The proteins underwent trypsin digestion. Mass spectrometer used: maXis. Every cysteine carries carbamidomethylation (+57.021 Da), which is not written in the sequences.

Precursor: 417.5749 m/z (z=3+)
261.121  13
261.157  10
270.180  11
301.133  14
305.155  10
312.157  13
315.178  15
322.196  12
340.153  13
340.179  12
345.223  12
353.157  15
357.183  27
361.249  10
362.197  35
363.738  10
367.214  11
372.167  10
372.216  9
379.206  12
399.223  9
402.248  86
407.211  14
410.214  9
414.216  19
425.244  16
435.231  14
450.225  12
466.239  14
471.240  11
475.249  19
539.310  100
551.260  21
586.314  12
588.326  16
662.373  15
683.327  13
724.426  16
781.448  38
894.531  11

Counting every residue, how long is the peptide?
The peptide has 12 residues.

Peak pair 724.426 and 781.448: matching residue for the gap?
The separation is 57.022, consistent with glycine (G) at residue mass 57.021.

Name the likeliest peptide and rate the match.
{"LNEIGGKHGIGR": 0.99}

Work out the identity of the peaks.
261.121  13 ?
261.157  10 ?
270.180  11 ?
301.133  14 ?
305.155  10 ?
312.157  13 ?
315.178  15 ?
322.196  12 ?
340.153  13 b3-NH3
340.179  12 ?
345.223  12 y3
353.157  15 ?
357.183  27 b3
361.249  10 ?
362.197  35 ?
363.738  10 ?
367.214  11 ?
372.167  10 ?
372.216  9 ?
379.206  12 ?
399.223  9 ?
402.248  86 y4
407.211  14 ?
410.214  9 ?
414.216  19 ?
425.244  16 ?
435.231  14 ?
450.225  12 ?
466.239  14 ?
471.240  11 ?
475.249  19 ?
539.310  100 y5
551.260  21 ?
586.314  12 ?
588.326  16 ?
662.373  15 ?
683.327  13 ?
724.426  16 y7
781.448  38 y8
894.531  11 y9

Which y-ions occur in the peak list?
y3, y4, y5, y7, y8 and y9.

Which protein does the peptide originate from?
argininosuccinate synthase (LOC123442236, A0A8I7B3H4), residues 320 to 331.

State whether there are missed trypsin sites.
1, located after K7.